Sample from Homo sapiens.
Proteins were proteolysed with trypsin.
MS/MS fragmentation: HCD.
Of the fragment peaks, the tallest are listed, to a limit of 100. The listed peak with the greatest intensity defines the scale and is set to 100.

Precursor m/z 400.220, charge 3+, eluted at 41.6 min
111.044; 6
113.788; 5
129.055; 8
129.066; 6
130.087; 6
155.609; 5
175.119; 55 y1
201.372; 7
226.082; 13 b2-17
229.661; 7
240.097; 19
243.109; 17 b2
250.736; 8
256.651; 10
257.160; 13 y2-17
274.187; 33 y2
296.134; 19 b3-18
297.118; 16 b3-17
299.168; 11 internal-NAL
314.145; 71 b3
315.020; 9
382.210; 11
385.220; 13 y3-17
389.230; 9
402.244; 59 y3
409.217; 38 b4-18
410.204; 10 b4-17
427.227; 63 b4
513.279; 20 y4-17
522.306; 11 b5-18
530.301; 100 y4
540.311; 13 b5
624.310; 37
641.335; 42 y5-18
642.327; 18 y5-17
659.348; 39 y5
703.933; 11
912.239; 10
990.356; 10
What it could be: {"QNALLEQQVR": "99%"}
Chemical formula: C50H87N17O17
Calculated mass: 1197.6466 Da
Protein match: Protein max (MAX, P61244)
Position in protein: 91-100
Taxon: Homo sapiens
Order not fixed by the main ion series: Q1-N2